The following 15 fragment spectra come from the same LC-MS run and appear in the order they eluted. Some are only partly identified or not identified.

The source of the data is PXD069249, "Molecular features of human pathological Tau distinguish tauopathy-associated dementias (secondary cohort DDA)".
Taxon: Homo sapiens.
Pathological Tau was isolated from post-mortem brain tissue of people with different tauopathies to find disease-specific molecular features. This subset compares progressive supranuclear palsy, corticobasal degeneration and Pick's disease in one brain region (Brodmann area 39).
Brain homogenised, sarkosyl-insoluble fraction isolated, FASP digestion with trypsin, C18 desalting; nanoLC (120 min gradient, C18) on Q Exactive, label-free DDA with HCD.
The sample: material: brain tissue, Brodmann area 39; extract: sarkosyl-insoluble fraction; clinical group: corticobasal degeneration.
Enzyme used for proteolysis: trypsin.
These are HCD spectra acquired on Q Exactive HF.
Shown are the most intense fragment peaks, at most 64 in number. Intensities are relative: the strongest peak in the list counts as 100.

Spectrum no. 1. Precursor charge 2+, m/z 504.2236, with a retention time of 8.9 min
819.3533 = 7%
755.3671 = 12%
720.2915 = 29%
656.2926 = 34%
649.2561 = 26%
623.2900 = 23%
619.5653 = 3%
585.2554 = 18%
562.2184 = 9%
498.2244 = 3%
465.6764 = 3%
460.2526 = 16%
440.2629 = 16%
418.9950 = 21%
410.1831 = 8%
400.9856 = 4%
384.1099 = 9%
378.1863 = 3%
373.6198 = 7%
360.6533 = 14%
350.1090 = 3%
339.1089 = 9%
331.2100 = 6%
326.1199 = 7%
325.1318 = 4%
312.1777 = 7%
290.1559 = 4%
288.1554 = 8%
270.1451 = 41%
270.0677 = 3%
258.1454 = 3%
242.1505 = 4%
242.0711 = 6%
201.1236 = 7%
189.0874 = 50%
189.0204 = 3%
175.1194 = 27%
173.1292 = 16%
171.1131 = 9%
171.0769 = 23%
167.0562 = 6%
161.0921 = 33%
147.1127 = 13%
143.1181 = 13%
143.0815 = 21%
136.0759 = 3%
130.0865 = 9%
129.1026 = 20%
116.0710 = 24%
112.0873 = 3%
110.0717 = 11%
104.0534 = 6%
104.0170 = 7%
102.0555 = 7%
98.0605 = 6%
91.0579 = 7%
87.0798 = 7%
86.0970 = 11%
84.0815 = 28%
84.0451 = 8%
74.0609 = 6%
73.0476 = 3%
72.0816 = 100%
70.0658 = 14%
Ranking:
* STVASCM(+15.99)HR: 99%
Precursor neutral mass: 1006.433 Da
Fragment ions: y1 175.1194 | y2 312.1777 | y4 562.2184 | y5 649.2561 | y5++ 325.1318 | y6 720.2915 | y6++ 360.6533 | y7 819.3533 | y7++ 410.1831 | b2 189.0874 | b3 288.1554 | y4-CH4SO 498.2244 | y5-CH4SO 585.2554 | y6-CH4SO 656.2926 | y7-CH4SO 755.3671 | y7-CH4SO++ 378.1863 | b2-H2O 171.0769 | b3-H2O 270.1451 | a2 161.0921 | int(VA-CO) 143.1181 | int(VA) 171.1131 | int(TV-CO) 173.1292 | int(TV) 201.1236 | int(VAS) 258.1454 | immonium V 72.0816 | immonium T 74.0609 | immonium M 104.0534 | immonium H 110.0717 | immonium R-NH3 112.0873

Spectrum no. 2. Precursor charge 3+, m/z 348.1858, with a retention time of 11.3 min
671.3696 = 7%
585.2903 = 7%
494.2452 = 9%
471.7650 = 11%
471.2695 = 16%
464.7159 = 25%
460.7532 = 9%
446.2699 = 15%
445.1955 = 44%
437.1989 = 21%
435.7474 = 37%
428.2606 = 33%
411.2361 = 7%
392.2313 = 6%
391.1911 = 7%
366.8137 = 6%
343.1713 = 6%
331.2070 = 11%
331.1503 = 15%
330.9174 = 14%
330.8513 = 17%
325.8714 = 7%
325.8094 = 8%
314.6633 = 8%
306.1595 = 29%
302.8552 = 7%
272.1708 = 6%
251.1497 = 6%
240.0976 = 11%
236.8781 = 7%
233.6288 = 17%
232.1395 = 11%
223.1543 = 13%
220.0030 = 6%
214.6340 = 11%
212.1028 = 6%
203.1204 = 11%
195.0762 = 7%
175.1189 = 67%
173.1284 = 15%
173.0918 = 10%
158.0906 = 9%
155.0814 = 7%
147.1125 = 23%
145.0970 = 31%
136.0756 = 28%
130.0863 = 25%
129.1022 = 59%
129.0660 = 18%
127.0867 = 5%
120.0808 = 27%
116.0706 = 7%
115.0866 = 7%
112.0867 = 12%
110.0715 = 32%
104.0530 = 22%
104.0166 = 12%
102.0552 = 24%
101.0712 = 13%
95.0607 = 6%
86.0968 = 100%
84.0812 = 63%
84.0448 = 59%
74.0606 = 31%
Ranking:
* RC(+71.04)GGPAPGVR selected as M+2: 98%
Precursor neutral mass: 1041.536 Da (M+2 peak)
Fragment ions: y1 175.1189 | y3 331.2070 | y4 428.2606 | y4++ 214.6340 | b2 331.1503 | b4 445.1955 | y1-NH3 158.0906 | y4-NH3 411.2361 | immonium R-NH3 112.0867

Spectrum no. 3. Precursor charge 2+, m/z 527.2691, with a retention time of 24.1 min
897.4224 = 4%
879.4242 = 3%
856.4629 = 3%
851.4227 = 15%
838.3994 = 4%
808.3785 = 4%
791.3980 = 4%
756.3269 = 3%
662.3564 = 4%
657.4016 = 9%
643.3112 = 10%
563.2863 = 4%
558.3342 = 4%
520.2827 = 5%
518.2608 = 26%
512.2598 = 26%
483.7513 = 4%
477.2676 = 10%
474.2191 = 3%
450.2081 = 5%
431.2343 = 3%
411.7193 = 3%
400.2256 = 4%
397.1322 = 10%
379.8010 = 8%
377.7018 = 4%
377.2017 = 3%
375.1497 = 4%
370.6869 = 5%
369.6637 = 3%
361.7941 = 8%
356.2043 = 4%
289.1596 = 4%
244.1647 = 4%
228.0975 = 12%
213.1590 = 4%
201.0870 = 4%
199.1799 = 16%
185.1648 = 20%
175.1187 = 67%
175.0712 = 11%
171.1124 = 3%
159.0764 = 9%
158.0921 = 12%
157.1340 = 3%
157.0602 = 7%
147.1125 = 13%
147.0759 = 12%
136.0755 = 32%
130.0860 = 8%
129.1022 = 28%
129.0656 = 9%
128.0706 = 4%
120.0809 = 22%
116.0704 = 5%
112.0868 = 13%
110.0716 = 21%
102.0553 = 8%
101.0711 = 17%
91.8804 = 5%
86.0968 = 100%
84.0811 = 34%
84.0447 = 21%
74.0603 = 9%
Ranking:
* SSAEVIAQAR with a sodium ion in place of a proton (+21.982 Da); the site is not settled: 90%
Precursor neutral mass: 1052.524 Da
Fragment ions: y1 175.1187 | y5 558.3342 | y6 657.4016 | y9++ 483.7513 | b2 175.0712 | b4 397.1322 | b8 808.3785 | b9 879.4242 | y1-NH3 158.0921 | y3-H2O 356.2043 | y7-NH3 791.3980 | y8-H2O++ 431.2343 | b2-H2O 157.0602 | b3-H2O 228.0975 | a2 147.0759 | a9 851.4227 | parent-H2O++ 518.2608 | immonium Q-NH3 84.0447 | immonium L/I 86.0968 | immonium Q 101.0711 | immonium R-NH3 112.0868

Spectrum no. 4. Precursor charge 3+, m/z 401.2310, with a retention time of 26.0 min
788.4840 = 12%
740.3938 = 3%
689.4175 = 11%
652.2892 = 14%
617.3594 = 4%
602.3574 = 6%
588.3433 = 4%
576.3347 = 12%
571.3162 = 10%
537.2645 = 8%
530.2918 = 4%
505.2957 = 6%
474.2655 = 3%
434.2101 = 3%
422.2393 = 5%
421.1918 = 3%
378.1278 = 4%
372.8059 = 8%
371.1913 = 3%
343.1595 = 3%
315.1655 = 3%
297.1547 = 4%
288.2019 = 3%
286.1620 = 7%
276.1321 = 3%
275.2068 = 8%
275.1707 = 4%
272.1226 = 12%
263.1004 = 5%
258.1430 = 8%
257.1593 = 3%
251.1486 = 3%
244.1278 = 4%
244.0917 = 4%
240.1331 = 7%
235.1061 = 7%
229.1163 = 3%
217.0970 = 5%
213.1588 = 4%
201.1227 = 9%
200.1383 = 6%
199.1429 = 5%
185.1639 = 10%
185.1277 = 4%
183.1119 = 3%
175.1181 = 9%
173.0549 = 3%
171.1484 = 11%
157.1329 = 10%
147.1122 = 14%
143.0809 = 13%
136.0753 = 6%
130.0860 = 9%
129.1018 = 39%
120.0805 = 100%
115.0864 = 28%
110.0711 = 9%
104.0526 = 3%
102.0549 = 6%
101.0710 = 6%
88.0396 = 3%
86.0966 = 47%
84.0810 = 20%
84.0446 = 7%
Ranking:
* AAN(+0.98)GVVLATEKK: 95%
Precursor neutral mass: 1200.671 Da
Fragment ions: y1 147.1122 | y2 275.2068 | y4 505.2957 | y5 576.3347 | y6 689.4175 | y7 788.4840 | b2 143.0809 | y1-H2O 129.1018 | y1-NH3 130.0860 | a2 115.0864 | int(AN(+0.98)G) 244.0917 | int(N(+0.98)GV) 272.1226 | int(AN(+0.98)GV) 343.1595 | int(N(+0.98)GVV) 371.1913 | immonium E-H2O 84.0446 | immonium K-NH3 84.0810 | immonium L/I 86.0966 | immonium E 102.0549

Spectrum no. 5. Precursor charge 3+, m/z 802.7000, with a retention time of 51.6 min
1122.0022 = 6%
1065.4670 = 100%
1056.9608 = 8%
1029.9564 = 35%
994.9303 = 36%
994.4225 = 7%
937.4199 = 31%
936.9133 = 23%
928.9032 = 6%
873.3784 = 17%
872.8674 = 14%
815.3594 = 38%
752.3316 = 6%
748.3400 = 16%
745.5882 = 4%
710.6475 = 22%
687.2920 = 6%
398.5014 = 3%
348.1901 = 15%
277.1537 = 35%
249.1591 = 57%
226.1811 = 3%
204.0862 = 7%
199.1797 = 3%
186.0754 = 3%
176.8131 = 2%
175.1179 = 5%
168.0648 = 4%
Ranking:
* YLATASTM(+15.99)DHARHGFLPRHR and an iron(III) ion in place of three protons (+52.911 Da), position not fixed by the fragments: 35%
* other: 65%
Precursor neutral mass: 2405.078 Da
Fragment ions: y1 175.1179 | y17++ 1029.9564 | y18++ 1065.4670 | y18+++ 710.6475 | y19++ 1122.0022 | y19+++ 748.3400 | b2 277.1537 | b3 348.1901 | y18-NH3++ 1056.9608 | a2 249.1591

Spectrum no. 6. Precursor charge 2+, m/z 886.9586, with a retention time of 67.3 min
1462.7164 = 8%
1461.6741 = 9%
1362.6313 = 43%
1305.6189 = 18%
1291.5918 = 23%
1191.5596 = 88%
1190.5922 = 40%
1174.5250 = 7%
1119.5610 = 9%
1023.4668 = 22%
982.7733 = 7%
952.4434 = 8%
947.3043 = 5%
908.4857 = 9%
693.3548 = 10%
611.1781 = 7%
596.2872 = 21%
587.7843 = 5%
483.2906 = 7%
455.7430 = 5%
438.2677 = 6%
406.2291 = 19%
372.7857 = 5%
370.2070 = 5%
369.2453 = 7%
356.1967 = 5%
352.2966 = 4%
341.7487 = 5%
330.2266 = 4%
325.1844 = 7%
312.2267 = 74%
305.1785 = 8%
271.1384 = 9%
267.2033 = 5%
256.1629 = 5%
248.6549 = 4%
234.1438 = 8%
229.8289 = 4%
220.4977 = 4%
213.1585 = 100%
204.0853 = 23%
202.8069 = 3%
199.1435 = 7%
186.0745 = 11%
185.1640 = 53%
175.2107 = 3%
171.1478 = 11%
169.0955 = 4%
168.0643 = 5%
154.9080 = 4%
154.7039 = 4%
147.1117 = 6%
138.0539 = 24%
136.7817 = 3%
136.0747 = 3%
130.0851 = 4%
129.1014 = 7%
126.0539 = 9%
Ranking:
* VIVVGNPANTN(+0.98)C(+71.04)LTASK: 50%
* VIVVGNPAN(+0.98)TNC(+71.04)LTASK: 45%
Precursor neutral mass: 1771.903 Da
Fragment ions, assuming the first: y1 147.1117 | y2 234.1438 | y3 305.1785 | y4 406.2291 | y6 693.3548 | y9 1023.4668 | y11 1191.5596 | y11++ 596.2872 | y12 1305.6189 | y13 1362.6313 | y14 1461.6741 | b2 213.1585 | b3 312.2267 | y1-H2O 129.1014 | y1-NH3 130.0851 | y11-NH3 1174.5250 | y11-NH3++ 587.7843 | a2 185.1640 | int(PA) 169.0955 | int(VV-CO) 171.1478 | int(VV) 199.1435 | int(VVG) 256.1629 | int(VGN) 271.1384 | int(IVVG) 369.2453 | int(VVGN) 370.2070

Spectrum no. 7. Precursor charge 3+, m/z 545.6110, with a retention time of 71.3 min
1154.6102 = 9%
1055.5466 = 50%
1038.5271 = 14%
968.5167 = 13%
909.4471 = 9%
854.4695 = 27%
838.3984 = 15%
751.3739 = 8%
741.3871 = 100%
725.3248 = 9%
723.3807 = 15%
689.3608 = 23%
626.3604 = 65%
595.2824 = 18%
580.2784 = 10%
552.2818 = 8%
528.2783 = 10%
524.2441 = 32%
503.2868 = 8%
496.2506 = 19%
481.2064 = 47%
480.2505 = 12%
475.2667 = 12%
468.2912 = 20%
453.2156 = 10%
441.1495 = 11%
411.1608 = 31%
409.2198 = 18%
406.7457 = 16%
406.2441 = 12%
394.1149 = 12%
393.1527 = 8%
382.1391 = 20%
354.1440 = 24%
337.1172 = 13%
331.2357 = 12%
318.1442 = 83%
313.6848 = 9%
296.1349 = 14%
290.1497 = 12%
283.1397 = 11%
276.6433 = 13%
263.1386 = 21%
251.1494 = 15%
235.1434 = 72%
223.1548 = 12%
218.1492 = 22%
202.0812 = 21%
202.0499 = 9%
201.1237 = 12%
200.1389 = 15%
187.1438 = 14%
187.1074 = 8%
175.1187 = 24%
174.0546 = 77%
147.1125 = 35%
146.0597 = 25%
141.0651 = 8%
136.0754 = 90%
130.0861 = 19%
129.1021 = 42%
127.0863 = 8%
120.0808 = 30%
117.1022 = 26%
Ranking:
* VW(+31.99)YVSNIDGTHIAK: 90%
Precursor neutral mass: 1633.811 Da
Fragment ions: y1 147.1125 | y2 218.1492 | y3 331.2357 | y4 468.2912 | y6 626.3604 | y6++ 313.6848 | y7 741.3871 | y8 854.4695 | y9 968.5167 | y10 1055.5466 | y10++ 528.2783 | y11 1154.6102 | b2 318.1442 | b3 481.2064 | b4 580.2784 | y1-H2O 129.1021 | y1-NH3 130.0861 | y2-H2O 200.1389 | y2-NH3 201.1237 | y7-H2O 723.3807 | y10-NH3 1038.5271 | a2 290.1497 | a3 453.2156 | a4 552.2818 | int(VS) 187.1074 | int(SN) 202.0812 | int(HI-CO) 223.1548 | int(YV-CO) 235.1434 | int(HI) 251.1494 | int(YV) 263.1386 | int(GTH) 296.1349 | int(W(+31.99)Y-CO) 354.1440 | int(W(+31.99)Y) 382.1391 | int(GTHI) 409.2198 | int(DGTH) 411.1608 | immonium Y 136.0754

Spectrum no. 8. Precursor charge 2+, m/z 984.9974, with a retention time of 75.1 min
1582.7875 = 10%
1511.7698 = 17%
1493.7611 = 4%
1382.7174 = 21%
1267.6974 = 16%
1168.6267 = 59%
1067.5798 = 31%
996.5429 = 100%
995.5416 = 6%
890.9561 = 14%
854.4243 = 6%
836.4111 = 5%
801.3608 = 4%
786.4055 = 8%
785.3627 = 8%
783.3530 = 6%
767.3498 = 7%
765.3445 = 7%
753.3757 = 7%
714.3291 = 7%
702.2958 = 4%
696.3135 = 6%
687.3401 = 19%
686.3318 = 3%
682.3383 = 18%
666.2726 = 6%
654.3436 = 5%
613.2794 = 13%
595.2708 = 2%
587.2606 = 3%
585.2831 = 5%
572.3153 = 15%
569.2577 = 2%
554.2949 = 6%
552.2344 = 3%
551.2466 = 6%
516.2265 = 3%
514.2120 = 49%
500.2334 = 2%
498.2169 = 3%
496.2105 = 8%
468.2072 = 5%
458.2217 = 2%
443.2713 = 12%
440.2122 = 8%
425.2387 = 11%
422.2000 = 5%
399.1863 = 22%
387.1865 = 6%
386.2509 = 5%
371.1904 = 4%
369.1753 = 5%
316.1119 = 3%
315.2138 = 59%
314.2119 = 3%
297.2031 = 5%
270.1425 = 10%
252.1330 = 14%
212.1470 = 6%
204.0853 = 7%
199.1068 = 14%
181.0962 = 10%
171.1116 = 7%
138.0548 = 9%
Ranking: no peptide assigned
Precursor neutral mass: 1967.980 Da

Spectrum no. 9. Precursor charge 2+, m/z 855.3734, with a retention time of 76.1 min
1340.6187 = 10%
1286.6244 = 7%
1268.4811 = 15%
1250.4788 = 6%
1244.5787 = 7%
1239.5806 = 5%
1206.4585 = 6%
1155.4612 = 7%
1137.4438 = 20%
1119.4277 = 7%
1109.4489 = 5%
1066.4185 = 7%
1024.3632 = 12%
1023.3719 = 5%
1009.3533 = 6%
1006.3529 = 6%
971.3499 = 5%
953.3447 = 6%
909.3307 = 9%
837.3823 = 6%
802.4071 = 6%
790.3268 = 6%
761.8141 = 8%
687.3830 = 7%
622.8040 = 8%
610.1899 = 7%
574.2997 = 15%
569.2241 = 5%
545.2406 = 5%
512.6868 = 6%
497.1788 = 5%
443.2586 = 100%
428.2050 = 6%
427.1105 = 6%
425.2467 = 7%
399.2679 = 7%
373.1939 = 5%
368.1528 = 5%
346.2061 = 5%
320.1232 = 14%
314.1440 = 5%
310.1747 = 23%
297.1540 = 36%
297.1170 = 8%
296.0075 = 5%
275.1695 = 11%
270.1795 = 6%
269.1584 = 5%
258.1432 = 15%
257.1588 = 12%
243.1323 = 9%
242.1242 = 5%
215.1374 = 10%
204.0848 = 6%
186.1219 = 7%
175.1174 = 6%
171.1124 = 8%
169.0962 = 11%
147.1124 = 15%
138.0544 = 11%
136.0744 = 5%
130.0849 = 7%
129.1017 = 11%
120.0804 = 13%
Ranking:
* LEQGQAIDDLMPAQK plus an iron(III) ion in place of three protons (+52.911 Da), site not determined: 90%
Precursor neutral mass: 1708.732 Da
Fragment ions: y1 147.1124 | y2 275.1695 | y3 346.2061 | y4 443.2586 | y5 574.2997 | y6 687.3830 | y7 802.4071 | b2 243.1323 | y1-H2O 129.1017 | y1-NH3 130.0849 | y2-H2O 257.1588 | y2-NH3 258.1432 | y4-H2O 425.2467 | y10-NH3 1137.4438 | y10-NH3++ 569.2241 | a2 215.1374 | int(PA) 169.0962 | int(PAQ) 297.1540 | int(QGQ) 314.1440

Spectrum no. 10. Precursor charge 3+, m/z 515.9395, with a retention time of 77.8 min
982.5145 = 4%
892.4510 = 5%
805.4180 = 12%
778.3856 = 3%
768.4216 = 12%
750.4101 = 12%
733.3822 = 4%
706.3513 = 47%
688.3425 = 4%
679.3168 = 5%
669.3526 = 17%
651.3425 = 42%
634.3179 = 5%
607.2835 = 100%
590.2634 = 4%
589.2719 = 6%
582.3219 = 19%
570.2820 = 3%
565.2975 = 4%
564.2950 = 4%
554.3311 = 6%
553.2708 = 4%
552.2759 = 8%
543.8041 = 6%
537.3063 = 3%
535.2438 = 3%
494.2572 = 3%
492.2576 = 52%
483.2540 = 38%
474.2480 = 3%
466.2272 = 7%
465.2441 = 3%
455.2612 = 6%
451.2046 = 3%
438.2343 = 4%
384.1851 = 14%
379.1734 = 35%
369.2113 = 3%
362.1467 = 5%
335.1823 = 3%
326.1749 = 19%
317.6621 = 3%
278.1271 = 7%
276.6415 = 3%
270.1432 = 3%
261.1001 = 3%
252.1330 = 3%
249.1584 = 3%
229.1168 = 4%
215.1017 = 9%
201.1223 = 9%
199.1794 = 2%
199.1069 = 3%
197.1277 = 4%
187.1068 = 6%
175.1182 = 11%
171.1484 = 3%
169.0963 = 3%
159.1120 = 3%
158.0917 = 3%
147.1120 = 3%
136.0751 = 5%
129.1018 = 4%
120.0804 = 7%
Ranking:
* VPTANVSVVDLTC(+71.04)R(+0.98): 90%
Precursor neutral mass: 1544.797 Da
Fragment ions: b2 197.1277 | b4 369.2113 | b5 483.2540 | b6 582.3219 | b7 669.3526 | b8 768.4216 | b10 982.5145 | y1-H2O 158.0917 | b5-H2O 465.2441 | b5-NH3 466.2272 | b6-NH3 565.2975 | b7-H2O 651.3425 | b8-H2O 750.4101 | a5 455.2612 | a6 554.3311 | int(PTA-H2O) 252.1330 | int(PTA) 270.1432 | int(PTAN) 384.1851 | int(PTANVS) 570.2820

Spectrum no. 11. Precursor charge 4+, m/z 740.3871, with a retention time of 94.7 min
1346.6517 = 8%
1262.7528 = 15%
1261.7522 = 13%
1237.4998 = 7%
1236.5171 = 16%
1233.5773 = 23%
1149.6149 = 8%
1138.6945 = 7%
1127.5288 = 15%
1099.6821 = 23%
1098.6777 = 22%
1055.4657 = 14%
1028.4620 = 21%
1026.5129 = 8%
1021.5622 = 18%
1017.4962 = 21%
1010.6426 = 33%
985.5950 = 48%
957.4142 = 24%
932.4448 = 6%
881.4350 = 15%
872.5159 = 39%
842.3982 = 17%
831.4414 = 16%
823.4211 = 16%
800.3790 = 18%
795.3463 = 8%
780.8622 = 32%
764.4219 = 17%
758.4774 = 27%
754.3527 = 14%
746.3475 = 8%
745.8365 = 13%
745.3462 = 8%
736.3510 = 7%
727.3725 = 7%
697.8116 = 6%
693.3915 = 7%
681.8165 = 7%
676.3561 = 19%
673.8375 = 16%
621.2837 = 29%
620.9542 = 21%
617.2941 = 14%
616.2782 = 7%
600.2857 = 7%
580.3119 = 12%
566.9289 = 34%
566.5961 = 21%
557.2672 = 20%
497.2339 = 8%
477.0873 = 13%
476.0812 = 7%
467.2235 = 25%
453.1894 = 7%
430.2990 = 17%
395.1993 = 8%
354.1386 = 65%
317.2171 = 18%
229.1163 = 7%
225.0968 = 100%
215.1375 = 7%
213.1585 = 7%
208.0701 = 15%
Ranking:
* SHELPC(+71.04)GHTQTVQAHYILNGGTLLGLK: 99%
Precursor neutral mass: 2957.519 Da
Fragment ions: y3 317.2171 | y4 430.2990 | y8 758.4774 | y9 872.5159 | y10 985.5950 | y11 1098.6777 | y12 1261.7522 | y23+++ 831.4414 | b2 225.0968 | b3 354.1386 | b4 467.2235 | b7 795.3463 | b13++ 745.3462 | b13+++ 497.2339 | b14++ 780.8622 | b15+++ 566.5961 | b16+++ 620.9542 | b24+++ 881.4350 | b13-H2O++ 736.3510 | int(TL) 215.1375 | b15+++ isotope 566.9289 | b16+++ isotope 621.2837 | y11 isotope 1099.6821 | y12 isotope 1262.7528

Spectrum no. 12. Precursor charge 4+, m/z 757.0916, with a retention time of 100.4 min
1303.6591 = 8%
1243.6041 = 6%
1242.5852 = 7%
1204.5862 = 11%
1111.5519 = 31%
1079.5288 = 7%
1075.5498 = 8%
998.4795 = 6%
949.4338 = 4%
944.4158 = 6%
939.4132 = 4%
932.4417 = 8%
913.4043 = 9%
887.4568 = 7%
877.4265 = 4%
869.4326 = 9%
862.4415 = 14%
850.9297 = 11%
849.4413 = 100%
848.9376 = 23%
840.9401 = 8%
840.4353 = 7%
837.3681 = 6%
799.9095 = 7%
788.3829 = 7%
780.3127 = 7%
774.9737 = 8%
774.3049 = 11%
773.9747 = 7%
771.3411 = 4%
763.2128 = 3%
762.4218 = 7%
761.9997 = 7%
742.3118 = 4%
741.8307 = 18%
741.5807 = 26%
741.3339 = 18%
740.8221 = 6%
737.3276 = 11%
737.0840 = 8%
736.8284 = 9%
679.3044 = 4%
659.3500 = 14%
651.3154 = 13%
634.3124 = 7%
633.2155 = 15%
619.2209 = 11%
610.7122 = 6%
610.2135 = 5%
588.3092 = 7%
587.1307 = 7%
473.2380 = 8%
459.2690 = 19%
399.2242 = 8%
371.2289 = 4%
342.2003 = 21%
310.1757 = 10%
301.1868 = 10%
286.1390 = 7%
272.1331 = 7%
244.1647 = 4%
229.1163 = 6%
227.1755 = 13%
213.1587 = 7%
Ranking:
* SQLESHSDQN(+0.98)MHQAEEWFKC(+71.04)RYAK selected as M+1: 20%
* SQ(+0.98)LESHSDQNMHQAEEWFKC(+71.04)RYAK selected as M+1: 10%
* SQLESHSDQNMHQAEEWFKC(+71.04)RYAK selected as M+2: 10%
* other: 60%
Precursor neutral mass: 3024.337 Da (M+1 peak)
Fragment ions, assuming the first: y9++ 651.3154 | y14++ 949.4338 | a3 301.1868

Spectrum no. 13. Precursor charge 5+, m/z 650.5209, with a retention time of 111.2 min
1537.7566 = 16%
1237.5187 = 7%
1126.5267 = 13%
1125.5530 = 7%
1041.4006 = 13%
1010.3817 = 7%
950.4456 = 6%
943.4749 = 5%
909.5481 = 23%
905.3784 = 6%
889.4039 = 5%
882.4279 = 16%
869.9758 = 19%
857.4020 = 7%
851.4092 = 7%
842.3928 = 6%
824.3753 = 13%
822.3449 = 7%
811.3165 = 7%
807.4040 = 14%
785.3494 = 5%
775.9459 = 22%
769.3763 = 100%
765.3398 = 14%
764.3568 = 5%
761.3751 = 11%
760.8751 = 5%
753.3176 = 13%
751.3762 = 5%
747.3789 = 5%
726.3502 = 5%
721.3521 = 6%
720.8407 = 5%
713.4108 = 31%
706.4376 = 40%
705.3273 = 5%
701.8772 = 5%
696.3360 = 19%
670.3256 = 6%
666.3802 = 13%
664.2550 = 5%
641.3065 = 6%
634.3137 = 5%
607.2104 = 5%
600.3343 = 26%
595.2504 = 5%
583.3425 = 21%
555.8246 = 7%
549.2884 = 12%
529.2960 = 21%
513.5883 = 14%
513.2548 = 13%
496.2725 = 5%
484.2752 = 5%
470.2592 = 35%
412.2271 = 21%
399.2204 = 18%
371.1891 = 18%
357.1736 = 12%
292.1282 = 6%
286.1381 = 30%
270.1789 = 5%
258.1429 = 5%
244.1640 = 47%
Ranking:
* AIVDALPPPC(+71.04)ESAC(+71.04)TVPTDVDKWFHHQK selected as M+2: 90%
Precursor neutral mass: 3247.568 Da (M+2 peak)
Fragment ions: y3 412.2271 | y4 549.2884 | y6 882.4279 | y8 1125.5530 | y10++ 670.3256 | y11++ 720.8407 | y12 1537.7566 | y12++ 769.3763 | y12+++ 513.2548 | b4 399.2204 | b5 470.2592 | b6 583.3425 | y2-NH3 258.1429 | y12-NH3++ 760.8751 | int(VDA) 286.1381 | int(PPPC(+71.04)E) 595.2504 | y12+++ isotope 513.5883 | y12-NH3++ isotope 761.3751

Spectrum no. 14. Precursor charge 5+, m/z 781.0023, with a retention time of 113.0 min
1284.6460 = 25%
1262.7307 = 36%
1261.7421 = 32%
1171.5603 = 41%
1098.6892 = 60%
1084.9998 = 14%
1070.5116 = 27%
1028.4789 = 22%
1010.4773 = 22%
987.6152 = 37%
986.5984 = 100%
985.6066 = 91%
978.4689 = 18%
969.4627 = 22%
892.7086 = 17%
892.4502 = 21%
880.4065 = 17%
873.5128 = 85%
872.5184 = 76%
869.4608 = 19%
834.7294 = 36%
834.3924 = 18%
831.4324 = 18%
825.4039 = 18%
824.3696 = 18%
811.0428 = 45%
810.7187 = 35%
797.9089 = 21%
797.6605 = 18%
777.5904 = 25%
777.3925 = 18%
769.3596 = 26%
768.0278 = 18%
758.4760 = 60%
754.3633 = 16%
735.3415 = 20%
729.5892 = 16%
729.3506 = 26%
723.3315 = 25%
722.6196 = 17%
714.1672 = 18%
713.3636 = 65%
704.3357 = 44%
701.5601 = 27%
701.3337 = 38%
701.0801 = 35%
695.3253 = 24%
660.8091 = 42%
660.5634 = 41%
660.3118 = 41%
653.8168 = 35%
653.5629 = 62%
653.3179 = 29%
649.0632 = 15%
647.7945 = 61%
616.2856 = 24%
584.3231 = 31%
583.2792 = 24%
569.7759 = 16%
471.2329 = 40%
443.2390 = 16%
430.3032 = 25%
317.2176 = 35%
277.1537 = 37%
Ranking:
* SFVHLEPMSHELPC(+71.04)GHTQTVQAHYILNGGTLLGLK selected as M+2: 95%
Precursor neutral mass: 3899.975 Da (M+2 peak)
Fragment ions: y3 317.2176 | y4 430.3032 | y8 758.4760 | y9 872.5184 | y10 985.6066 | y11 1098.6892 | y12 1261.7421 | y23+++ 831.4324 | b4 471.2329 | b5 584.3231 | b6 713.3636 | b9 1028.4789 | b10++ 583.2792 | b11++ 647.7945 | b12++ 704.3357 | b18+++ 701.3337 | b20+++ 768.0278 | b21+++ 810.7187 | b22+++ 834.3924 | b9-H2O 1010.4773 | b12-H2O++ 695.3253 | a4 443.2390 | b22+++ isotope 834.7294

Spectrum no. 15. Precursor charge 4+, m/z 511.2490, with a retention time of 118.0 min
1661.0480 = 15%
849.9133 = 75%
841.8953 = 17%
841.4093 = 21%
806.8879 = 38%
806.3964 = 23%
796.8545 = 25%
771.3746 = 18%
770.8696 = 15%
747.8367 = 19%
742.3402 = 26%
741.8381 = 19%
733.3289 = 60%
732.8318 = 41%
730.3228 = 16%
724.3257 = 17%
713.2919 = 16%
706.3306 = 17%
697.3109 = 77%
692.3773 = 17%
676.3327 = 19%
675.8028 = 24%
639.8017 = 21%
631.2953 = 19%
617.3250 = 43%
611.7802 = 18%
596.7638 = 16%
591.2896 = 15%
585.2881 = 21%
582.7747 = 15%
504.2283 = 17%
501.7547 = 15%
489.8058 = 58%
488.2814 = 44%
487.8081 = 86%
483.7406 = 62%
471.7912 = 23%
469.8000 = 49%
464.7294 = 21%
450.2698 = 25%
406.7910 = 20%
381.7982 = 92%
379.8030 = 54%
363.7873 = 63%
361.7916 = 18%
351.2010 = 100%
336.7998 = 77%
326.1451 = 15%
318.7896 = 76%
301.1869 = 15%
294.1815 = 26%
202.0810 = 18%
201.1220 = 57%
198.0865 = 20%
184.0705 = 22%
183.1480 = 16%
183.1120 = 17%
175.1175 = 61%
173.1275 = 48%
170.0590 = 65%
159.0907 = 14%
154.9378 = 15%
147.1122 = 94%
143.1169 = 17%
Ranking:
* AGGSASAMLQPLLDNQVGFK plus a potassium ion in place of a proton (+37.956 Da), site not determined: 40%
* other: 60%
Precursor neutral mass: 2040.967 Da
Fragment ions: y1 147.1122 | y2 294.1815 | y3 351.2010 | y4 450.2698 | y6 692.3773 | y13++ 770.8696 | y14++ 806.3964 | y15++ 849.9133 | y15-NH3++ 841.4093 | b5-H2O 326.1451 | y13++ isotope 771.3746